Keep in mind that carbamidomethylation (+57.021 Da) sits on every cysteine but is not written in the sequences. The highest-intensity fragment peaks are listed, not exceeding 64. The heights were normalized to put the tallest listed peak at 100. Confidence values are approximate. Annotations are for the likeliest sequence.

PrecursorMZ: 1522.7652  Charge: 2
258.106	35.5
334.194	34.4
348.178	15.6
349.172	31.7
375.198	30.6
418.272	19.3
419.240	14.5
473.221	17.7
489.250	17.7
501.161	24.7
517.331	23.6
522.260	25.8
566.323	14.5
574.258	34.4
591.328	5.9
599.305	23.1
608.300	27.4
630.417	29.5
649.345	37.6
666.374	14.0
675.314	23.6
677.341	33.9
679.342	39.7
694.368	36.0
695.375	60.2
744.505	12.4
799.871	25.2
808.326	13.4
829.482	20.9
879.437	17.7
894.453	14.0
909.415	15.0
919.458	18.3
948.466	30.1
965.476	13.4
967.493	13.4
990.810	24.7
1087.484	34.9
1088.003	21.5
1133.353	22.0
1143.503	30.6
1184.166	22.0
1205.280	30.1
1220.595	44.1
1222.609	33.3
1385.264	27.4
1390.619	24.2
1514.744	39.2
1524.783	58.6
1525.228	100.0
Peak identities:
- y4, 418.272
- y5, 517.331
- y6, 630.417
- b6, 694.368
- b8, 894.453
- b9, 965.476
- b14²⁺, 799.871
- b6-NH3, 677.341
- b9-NH3, 948.466
- a6, 666.374
Putative peptide: QFAPIHAEAPEFMEMSVEQEILVTGIK
Match probability: 90%
Formula: C137H214N32O42S2 | Theoretical neutral mass: 3043.5035 Da | Precursor error: +4.1 ppm | Intensity explained: 17% | Bond coverage: 7 of 26 | Source protein: ATP synthase F(1) complex subunit beta, mitochondrial (ATP5F1B, P06576) | Observed mass: 3043.516 Da | Order not fixed by the main ion series: Q1-H6, A7-E8, P10-E14, M15-I21, T24-K27

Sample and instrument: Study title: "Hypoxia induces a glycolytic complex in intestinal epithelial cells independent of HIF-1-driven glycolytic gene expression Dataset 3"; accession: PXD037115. The biological source of the sample is Homo sapiens. Sample details: strain: Caco-2; material: cells. Proteolytic enzyme: trypsin. Measured on Q Exactive. Peaks come from MaxQuant's processed lists, in which most multiply charged fragments are given as 1+.